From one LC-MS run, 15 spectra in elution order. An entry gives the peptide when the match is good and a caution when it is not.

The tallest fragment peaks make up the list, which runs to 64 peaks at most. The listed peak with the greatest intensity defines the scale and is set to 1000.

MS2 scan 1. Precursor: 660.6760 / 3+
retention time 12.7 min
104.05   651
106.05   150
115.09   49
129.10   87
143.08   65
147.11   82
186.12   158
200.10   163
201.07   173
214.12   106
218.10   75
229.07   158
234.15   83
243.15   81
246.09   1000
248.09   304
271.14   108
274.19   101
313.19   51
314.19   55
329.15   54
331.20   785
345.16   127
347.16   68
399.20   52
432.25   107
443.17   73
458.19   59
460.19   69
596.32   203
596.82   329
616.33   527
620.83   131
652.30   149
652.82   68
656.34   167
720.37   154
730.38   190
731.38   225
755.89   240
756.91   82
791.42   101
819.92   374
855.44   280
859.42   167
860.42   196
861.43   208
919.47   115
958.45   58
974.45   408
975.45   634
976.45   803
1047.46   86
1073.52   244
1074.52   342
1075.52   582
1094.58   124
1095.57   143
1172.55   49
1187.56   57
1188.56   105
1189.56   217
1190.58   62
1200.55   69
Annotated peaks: 620.83 [y13++], 656.34 [y14++], 720.37 [y15++], 755.89 [y16++], 791.42 [y17++], 819.92 [y18++], 855.44 [y19++], 919.47 [y21++], 143.08 [b2], 200.10 [b3], 271.14 [b4], 399.20 [b6], 1094.58 [y11-H2O], 1095.57 [y11-NH3], 115.09 [a2], 243.15 [a4]
Assignment: AAGAAGAAQAGAASAAPAERPSR (confidence 90%)
Monoisotopic mass: 1978.9933 Da
Error: +6.5 ppm
Backbone bonds with an ion: 9 of 22
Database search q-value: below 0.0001
Precursor neutral mass: 1979.006 Da
Order taken from the database: G11-R23
Likely co-fragmented peptide: MNVDENPSTPSK (2+), giving 147.11 [y1], 234.15 [y2], 246.09 [b2], 331.20 [y3], 345.16 [b3], 432.25 [y4], 460.19 [b4], 616.33 [y6], 730.38 [y7], 859.42 [y8], 974.45 [y9], 1073.52 [y10], 1187.56 [y11]

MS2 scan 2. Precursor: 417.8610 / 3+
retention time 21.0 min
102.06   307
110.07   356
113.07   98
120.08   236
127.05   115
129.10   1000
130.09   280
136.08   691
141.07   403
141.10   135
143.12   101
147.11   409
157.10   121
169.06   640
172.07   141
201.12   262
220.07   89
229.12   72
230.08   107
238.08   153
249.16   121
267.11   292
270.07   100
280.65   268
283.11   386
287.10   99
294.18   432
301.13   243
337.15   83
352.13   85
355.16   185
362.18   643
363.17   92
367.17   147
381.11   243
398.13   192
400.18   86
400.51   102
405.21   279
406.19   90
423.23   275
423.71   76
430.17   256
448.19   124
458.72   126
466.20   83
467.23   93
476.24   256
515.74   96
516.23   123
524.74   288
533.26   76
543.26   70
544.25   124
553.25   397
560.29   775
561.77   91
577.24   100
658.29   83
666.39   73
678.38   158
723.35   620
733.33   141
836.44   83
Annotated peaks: 147.11 [y1], 294.18 [y2], 423.23 [y3], 560.29 [y4], 280.65 [y4++], 723.35 [y5], 362.18 [y5++], 836.44 [y6], 476.24 [y7++], 561.77 [y9++], 129.10 [y1-H2O], 130.09 [y1-NH3], 405.21 [y3-H2O], 543.26 [y4-NH3], 467.23 [y7-H2O++], 524.74 [y8-NH3++], 553.25 [y9-NH3++], 169.06 [b2-H2O], 283.11 [b3-H2O], 398.13 [b4-H2O], 102.06 [a1], 172.07 [internal GN], 201.12 [internal DL-CO], 229.12 [internal DL], 230.08 [internal ND], 267.11 [internal HE], 287.10 [internal GND], 301.13 [internal YH], 430.17 [internal YHE], 577.24 [internal YHEF], 110.07 [immonium H], 120.08 [immonium F], 136.08 [immonium Y]
Assignment: EGNDLYHEFK (confidence 99%)
Monoisotopic mass: 1250.5568 Da
Error: +3.5 ppm
Backbone bonds with an ion: 8 of 9
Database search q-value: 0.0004
Precursor neutral mass: 1250.561 Da
Order taken from the database: G2-N3

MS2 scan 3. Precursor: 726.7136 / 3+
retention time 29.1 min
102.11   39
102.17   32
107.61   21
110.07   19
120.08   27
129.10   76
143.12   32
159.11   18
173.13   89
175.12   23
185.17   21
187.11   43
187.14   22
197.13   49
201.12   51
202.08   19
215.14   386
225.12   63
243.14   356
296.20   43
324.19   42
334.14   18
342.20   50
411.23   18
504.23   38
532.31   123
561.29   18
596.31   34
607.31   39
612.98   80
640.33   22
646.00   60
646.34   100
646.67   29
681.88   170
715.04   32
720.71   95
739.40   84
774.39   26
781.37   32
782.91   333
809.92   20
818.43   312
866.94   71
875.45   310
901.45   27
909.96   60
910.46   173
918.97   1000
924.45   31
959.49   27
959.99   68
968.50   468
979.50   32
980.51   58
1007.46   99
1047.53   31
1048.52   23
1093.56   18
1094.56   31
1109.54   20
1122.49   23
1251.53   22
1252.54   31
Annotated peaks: 175.12 [y1], 532.31 [y8++], 681.88 [y11++], 739.40 [y12++], 782.91 [y13++], 818.43 [y14++], 875.45 [y15++], 918.97 [y16++], 612.98 [y16+++], 968.50 [y17++], 646.00 [y17+++], 243.14 [b2], 342.20 [b3], 774.39 [y13-NH3++], 809.92 [y14-NH3++], 866.94 [y15-NH3++], 909.96 [y16-H2O++], 910.46 [y16-NH3++], 959.49 [y17-H2O++], 959.99 [y17-NH3++], 225.12 [b2-H2O], 324.19 [b3-H2O], 411.23 [b4-H2O], 596.31 [b6-H2O], 215.14 [a2], 720.71 [precursor-H2O+++], 159.11 [internal VS-CO], 187.11 [internal VS], 202.08 [internal SN], 120.08 [immonium F], 646.34 [y17+++ M+1]
Assignment: ELVSNASDALDKLRFEQSR (confidence 99%)
Monoisotopic mass: 2177.1077 Da
Error: +5.2 ppm
Backbone bonds with an ion: 9 of 18
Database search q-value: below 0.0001
Precursor neutral mass: 2177.119 Da
Order taken from the database: E1-L2, A9-D11, K12-S18

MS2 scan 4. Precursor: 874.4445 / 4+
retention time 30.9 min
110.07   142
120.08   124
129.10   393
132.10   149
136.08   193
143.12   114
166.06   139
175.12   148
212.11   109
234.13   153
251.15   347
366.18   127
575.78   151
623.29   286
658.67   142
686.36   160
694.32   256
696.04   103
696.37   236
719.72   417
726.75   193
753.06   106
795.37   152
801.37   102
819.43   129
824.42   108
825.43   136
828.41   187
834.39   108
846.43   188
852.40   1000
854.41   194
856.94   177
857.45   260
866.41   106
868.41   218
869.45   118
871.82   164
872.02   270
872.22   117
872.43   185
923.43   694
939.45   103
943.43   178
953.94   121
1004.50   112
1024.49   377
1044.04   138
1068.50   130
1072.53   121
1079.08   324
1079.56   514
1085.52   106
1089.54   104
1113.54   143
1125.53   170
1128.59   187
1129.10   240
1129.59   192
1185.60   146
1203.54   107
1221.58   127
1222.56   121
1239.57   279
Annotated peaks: 175.12 [y1], 623.29 [y5], 694.32 [y6], 795.37 [y7], 852.40 [y8], 923.43 [y9], 1024.49 [y10], 1125.53 [y11], 1239.57 [y12], 251.15 [b2], 366.18 [b3], 828.41 [b7], 943.43 [b8], 686.36 [b12++], 856.94 [b15++], 696.04 [b18+++], 1079.08 [b19++], 719.72 [b19+++], 1128.59 [b20++], 1185.60 [b21++], 824.42 [b22+++], 834.39 [y8-H2O], 1221.58 [y12-H2O], 1222.56 [y12-NH3], 110.07 [immonium H], 136.08 [immonium Y], 857.45 [b15++ M+1]
Assignment: IHDYEGIDKATKPLMPYLAVNTTAGTASEMTR (confidence 99%)
Monoisotopic mass: 3493.7221 Da
Error: +7.6 ppm
Backbone bonds with an ion: 17 of 31
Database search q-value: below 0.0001
Precursor neutral mass: 3493.749 Da
Order taken from the database: I1-H2, Y4-I7, K9-K12, P13-M15, P16-L18, S28-T31

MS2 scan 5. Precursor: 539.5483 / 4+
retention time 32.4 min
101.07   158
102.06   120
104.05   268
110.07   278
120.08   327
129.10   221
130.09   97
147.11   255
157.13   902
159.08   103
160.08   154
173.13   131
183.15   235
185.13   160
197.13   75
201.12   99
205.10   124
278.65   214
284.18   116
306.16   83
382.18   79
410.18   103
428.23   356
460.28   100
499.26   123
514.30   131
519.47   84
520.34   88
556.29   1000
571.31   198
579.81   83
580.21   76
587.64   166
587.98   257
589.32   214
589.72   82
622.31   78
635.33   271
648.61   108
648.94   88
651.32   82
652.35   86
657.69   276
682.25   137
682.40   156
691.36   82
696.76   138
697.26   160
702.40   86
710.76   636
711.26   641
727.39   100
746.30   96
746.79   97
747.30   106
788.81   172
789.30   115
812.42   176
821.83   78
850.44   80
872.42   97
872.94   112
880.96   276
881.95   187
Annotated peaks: 147.11 [y1], 460.28 [y4], 589.32 [y5], 702.40 [y6], 812.42 [y13++], 880.96 [y14++], 587.64 [y14+++], 657.69 [y16+++], 185.13 [b2], 727.39 [b12++], 129.10 [y1-H2O], 130.09 [y1-NH3], 571.31 [y5-H2O], 157.13 [a2], 101.07 [immonium Q], 102.06 [immonium E], 110.07 [immonium H], 120.08 [immonium F], 587.98 [y14+++ M+1]
Assignment: AIPIHYRPTFEQLEEAIK (confidence 90%)
Monoisotopic mass: 2154.1473 Da
Error: +7.8 ppm
Backbone bonds with an ion: 7 of 17
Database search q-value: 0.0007
Precursor neutral mass: 2154.164 Da
Order taken from the database: A1-I2, P3-I4, Y6-Q12, E15-I17

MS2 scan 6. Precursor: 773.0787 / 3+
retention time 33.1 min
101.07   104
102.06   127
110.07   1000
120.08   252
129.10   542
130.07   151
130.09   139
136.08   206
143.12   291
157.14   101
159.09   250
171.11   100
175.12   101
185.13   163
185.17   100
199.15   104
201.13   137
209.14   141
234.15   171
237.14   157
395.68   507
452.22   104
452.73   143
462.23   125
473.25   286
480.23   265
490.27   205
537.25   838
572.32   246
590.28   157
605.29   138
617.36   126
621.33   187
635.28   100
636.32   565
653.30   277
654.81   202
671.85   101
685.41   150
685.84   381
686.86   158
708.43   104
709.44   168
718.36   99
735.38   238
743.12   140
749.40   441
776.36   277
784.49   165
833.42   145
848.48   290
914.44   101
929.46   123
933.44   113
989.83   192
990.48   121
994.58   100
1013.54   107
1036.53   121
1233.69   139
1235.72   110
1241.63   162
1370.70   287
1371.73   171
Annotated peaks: 175.12 [y1], 480.23 [y4], 537.25 [y5], 636.32 [y6], 749.40 [y7], 848.48 [y8], 185.13 [b2], 1013.54 [b11], 1241.63 [b13], 621.33 [b13++], 1370.70 [b14], 685.84 [b14++], 735.38 [b15++], 572.32 [y6-CH4SO], 157.14 [a2], 102.06 [immonium E]
Assignment: ALADAGLKASDIDEVVLVGGM(ox)TR (confidence 90%)
Monoisotopic mass: 2316.1995 Da
Error: +6.4 ppm
Backbone bonds with an ion: 10 of 22
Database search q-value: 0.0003
Precursor neutral mass: 2316.214 Da
Order taken from the database: A1-L2, A3-D11, I12-D13, G20-T22

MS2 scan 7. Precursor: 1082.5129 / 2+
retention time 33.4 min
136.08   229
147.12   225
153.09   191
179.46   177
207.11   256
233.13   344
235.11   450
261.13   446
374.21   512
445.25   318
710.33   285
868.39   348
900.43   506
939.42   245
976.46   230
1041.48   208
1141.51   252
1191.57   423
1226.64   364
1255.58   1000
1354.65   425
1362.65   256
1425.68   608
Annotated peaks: 710.33 [y6], 868.39 [y8], 939.42 [y9], 1141.51 [y11], 1255.58 [y12], 1354.65 [y13], 1425.68 [y14], 235.11 [b2], 1191.57 [y12-CH4SO], 207.11 [a2], 374.21 [internal PYL], 445.25 [internal PYLA], 136.08 [immonium Y]
Assignment: SFMPYLAVNTTAGTASEM(ox)TR (confidence 90%)
Monoisotopic mass: 2162.9976 Da
Error: +6.3 ppm
Backbone bonds with an ion: 8 of 19
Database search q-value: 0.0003
Precursor neutral mass: 2163.011 Da
Order taken from the database: S1-F2, M3-L6, G13-T14, A15-R20

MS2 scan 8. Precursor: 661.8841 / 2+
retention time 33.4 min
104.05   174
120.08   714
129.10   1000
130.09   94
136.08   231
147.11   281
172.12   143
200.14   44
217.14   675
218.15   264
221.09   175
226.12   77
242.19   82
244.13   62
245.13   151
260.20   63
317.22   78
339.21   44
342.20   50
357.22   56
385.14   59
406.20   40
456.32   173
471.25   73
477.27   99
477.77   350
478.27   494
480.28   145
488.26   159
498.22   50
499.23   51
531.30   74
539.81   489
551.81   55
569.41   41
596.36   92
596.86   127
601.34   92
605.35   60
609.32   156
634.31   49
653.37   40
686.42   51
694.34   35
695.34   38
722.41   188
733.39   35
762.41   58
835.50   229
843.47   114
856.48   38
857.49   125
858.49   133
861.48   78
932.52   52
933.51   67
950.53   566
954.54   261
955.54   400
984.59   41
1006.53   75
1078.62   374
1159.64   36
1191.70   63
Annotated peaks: 147.11 [y1], 218.15 [y2], 317.22 [y3], 480.28 [y4], 609.32 [y5], 722.41 [y6], 835.50 [y7], 950.53 [y8], 1078.62 [y9], 539.81 [y9++], 1191.70 [y10], 596.36 [y10++], 245.13 [b2], 488.26 [b4], 601.34 [b5], 843.47 [b7], 1006.53 [b8], 129.10 [y1-H2O], 130.09 [y1-NH3], 200.14 [y2-H2O], 932.52 [y8-H2O], 531.30 [y9-NH3++], 217.14 [a2], 653.37 [precursor-NH3++], 242.19 [internal LK], 244.13 [internal KD], 342.20 [internal DLI], 357.22 [internal LKD], 406.20 [internal IEY], 471.25 [internal DLIE], 104.05 [immonium M], 136.08 [immonium Y], 596.86 [y10++ M+1]
Assignment: MLKDLIEYVAK (confidence 90%)
Monoisotopic mass: 1321.7316 Da
Error: +16.7 ppm
Backbone bonds with an ion: 10 of 10
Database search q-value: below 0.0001
Precursor neutral mass: 1321.754 Da
Order taken from the database: none

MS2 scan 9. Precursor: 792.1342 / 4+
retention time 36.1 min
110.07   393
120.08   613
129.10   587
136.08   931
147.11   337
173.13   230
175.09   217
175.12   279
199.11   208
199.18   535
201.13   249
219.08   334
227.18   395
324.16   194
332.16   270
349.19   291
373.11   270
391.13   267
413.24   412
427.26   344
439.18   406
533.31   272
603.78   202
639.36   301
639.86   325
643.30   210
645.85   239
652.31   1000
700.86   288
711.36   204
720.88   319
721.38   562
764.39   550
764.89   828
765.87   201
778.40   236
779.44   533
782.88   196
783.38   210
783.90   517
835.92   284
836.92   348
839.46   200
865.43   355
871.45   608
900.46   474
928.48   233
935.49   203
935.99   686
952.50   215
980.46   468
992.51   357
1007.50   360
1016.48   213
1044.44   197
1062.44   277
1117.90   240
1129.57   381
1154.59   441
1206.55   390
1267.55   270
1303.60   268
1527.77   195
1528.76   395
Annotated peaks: 147.11 [y1], 349.19 [y3], 533.31 [y5], 721.38 [y7], 865.43 [y9], 980.46 [y10], 1206.55 [y12], 603.78 [y12++], 1303.60 [y13], 652.31 [y13++], 227.18 [b2], 427.26 [b4], 129.10 [y1-H2O], 643.30 [y13-H2O++], 199.18 [a2], 324.16 [internal PPE], 439.18 [internal PPED], 110.07 [immonium H], 120.08 [immonium F], 136.08 [immonium Y]
Assignment: ILAEVAGFGASGDAYHMTAPPEDGSGMALAMK (confidence 90%)
Monoisotopic mass: 3164.4617 Da
Error: +14.5 ppm
Backbone bonds with an ion: 10 of 31
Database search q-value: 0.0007
Precursor neutral mass: 3164.508 Da
Order taken from the database: A3-E4, V5-A19, P21-E22, G24-S25, G26-M27, A28-L29, A30-M31

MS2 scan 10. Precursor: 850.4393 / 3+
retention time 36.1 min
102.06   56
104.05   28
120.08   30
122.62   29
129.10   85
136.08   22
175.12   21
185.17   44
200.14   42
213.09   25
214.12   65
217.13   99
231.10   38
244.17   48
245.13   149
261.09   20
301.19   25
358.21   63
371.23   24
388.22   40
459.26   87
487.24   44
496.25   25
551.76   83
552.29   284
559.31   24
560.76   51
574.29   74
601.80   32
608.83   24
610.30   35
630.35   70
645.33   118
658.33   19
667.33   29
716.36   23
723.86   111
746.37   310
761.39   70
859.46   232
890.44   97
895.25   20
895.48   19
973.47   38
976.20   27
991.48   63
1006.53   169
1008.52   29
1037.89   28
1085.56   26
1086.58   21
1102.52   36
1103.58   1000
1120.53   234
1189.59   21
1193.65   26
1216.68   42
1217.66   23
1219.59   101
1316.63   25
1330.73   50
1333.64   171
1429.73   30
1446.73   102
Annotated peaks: 244.17 [y2], 301.19 [y3], 388.22 [y4], 459.26 [y5], 574.29 [y6], 645.33 [y7], 746.37 [y8], 859.46 [y9], 1006.53 [y10], 1103.58 [y11], 552.29 [y11++], 1216.68 [y12], 608.83 [y12++], 371.23 [b3], 559.31 [b5], 630.35 [b6], 761.39 [b7], 890.44 [b8], 991.48 [b9], 496.25 [b9++], 1120.53 [b10], 560.76 [b10++], 1219.59 [b11], 610.30 [b11++], 1333.64 [b12], 667.33 [b12++], 1446.73 [b13], 723.86 [b13++], 129.10 [y1-H2O], 1085.56 [y11-H2O], 973.47 [b9-H2O], 487.24 [b9-H2O++], 1102.52 [b10-H2O], 551.76 [b10-H2O++], 1316.63 [b12-NH3], 658.33 [b12-H2O++], 213.09 [internal ET-H2O], 214.12 [internal VN], 217.13 [internal PF-CO], 231.10 [internal ET], 245.13 [internal PF], 261.09 [internal ME], 358.21 [internal LPF], 102.06 [immonium E], 104.05 [immonium M], 120.08 [immonium F]
Assignment: KELSTAMETEVNLPFITADASGPK (confidence 99%)
Monoisotopic mass: 2548.2731 Da
Error: +9.0 ppm
Backbone bonds with an ion: 19 of 23
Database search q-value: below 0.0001
Precursor neutral mass: 2548.296 Da
Order taken from the database: K1-L3, S4-T5, P23-K24

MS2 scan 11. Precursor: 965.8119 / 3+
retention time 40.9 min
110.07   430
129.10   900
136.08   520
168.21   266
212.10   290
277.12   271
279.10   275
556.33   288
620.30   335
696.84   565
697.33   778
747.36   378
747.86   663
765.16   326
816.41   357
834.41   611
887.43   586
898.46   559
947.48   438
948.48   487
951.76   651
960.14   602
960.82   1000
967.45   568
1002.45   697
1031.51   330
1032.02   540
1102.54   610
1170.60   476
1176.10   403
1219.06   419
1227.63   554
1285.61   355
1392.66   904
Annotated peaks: 887.43 [y7], 1002.45 [y8], 1392.66 [y12], 696.84 [y12++], 747.36 [y13++], 1031.51 [y18++], 834.41 [b8], 947.48 [b9], 960.14 [precursor-NH3+++], 110.07 [immonium H], 136.08 [immonium Y], 747.86 [y13++ M+1], 948.48 [b9 M+1]
Assignment: AADGKDYILNLIDTPGHVDFSYEVSR (confidence 60%)
Precursor neutral mass: 2894.414 Da

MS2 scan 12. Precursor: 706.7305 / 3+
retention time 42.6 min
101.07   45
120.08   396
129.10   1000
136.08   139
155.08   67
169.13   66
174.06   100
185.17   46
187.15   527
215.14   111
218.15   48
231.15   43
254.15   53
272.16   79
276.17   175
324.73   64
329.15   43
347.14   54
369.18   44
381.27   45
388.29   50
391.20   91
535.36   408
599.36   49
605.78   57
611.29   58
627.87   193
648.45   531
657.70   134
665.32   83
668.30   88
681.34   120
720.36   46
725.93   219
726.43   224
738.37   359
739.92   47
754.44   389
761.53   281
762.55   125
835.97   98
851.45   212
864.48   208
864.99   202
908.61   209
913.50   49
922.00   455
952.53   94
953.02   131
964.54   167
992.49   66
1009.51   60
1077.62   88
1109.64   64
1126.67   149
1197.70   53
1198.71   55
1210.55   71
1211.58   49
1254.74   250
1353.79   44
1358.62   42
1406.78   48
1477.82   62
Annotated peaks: 681.34 [y6], 738.37 [y7], 851.45 [y8], 964.54 [y9], 1077.62 [y10], 1406.78 [y13], 1477.82 [y14], 952.53 [y19++], 215.14 [b2], 272.16 [b3], 720.36 [y7-H2O], 254.15 [b3-H2O], 187.15 [a2]
Assignment: TLGAANLADTLLLLGPNHTGR (confidence 90%)
Monoisotopic mass: 2117.1593 Da
Error: +4.9 ppm
Backbone bonds with an ion: 9 of 20
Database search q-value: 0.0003
Precursor neutral mass: 2117.170 Da
Order taken from the database: T1-L2, A4-L7, D9-L11, P16-R21

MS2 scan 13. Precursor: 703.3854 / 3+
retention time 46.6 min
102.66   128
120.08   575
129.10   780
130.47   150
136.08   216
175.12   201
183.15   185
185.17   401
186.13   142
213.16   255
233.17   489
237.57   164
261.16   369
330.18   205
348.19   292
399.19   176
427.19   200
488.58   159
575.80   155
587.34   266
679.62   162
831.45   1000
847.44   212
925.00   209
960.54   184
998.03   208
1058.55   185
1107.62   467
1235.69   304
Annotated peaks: 175.12 [y1], 960.54 [y8], 1107.62 [y9], 1235.69 [y10], 831.45 [y14++], 998.03 [y17++], 261.16 [b2], 348.19 [b3], 186.13 [y3-H2O++], 330.18 [b3-H2O], 233.17 [a2], 427.19 [internal VPDD], 120.08 [immonium F]
Assignment: IFSVPDDVKFLDTLELTR (confidence 99%)
Monoisotopic mass: 2107.1201 Da
Error: +6.8 ppm
Backbone bonds with an ion: 8 of 17
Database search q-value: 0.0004
Precursor neutral mass: 2107.134 Da
Order taken from the database: P5-V8, L11-T17

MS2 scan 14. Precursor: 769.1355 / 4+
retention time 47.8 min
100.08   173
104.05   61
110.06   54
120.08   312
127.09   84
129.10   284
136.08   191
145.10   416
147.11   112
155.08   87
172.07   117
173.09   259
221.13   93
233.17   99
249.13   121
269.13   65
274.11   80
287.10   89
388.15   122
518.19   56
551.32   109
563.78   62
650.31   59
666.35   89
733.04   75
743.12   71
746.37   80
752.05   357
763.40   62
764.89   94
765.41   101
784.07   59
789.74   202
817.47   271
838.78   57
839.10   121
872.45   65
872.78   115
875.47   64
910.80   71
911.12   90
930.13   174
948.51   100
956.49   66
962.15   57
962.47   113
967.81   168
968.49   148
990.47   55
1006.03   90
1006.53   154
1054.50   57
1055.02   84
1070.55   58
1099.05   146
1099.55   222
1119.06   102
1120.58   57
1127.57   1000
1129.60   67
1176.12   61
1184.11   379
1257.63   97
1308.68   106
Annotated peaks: 147.11 [y1], 551.32 [y4], 666.35 [y5], 765.41 [y6], 817.47 [y13++], 948.51 [y15++], 1006.03 [y16++], 1070.55 [y17++], 1099.05 [y18++], 733.04 [y18+++], 1127.57 [y19++], 752.05 [y19+++], 1184.11 [y20++], 789.74 [y20+++], 1257.63 [y21++], 838.78 [y21+++], 872.45 [y22+++], 910.80 [y23+++], 967.81 [y25+++], 173.09 [b2], 129.10 [y1-H2O], 1119.06 [y19-NH3++], 155.08 [b2-H2O], 269.13 [b3-H2O], 145.10 [a2], 764.89 [precursor-NH3++++], 172.07 [internal NG], 221.13 [internal TF-CO], 249.13 [internal TF], 274.11 [internal GDT], 287.10 [internal NGD], 388.15 [internal TNGD], 120.08 [immonium F], 136.08 [immonium Y], 872.78 [y22+++ M+1], 1006.53 [y16++ M+1], 1099.55 [y18++ M+1]
Assignment: ATNGDTFLGGEDFDHRVISYLVDEFKK (confidence 99%)
Monoisotopic mass: 3072.4829 Da
Error: +9.8 ppm
Backbone bonds with an ion: 15 of 26
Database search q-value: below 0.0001
Precursor neutral mass: 3072.513 Da
Order taken from the database: A1-T2, N3-G4, F13-D14, H15-L21, E24-K26

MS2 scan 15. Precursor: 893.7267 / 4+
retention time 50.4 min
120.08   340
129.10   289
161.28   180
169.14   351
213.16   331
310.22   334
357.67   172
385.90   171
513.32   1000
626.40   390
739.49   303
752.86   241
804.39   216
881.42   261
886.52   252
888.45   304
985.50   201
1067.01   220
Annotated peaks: 513.32 [y5], 626.40 [y6], 739.49 [y7], 886.52 [y8], 213.16 [b2], 310.22 [b3], 120.08 [immonium F]
Assignment: VLPVPMMNIINGGAHAPNNLDIQEFM(ox)IIPLGAR (confidence 45%); alternatively VLPVPM(ox)MNIINGGAHAPNNLDIQEFMIIPLGAR (confidence 5%); alternatively VLPVPMM(ox)NIINGGAHAPNNLDIQEFMIIPLGAR (confidence 5%)
The fragments leave the site open.
Precursor neutral mass: 3570.878 Da

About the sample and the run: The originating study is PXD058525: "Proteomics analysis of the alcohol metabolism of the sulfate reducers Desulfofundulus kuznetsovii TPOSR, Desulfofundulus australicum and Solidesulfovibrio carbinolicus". Experimental condition: material: cells; genotype: wild type; treatment: electron donor: methanol; dose: 20 mM; medium: sulfate basal medium with cobalt and vitamin B12; time: mid-exponential phase. Peptides were produced with trypsin as the protease. Spectra from Orbitrap Exploris 480, fragmentation method HCD.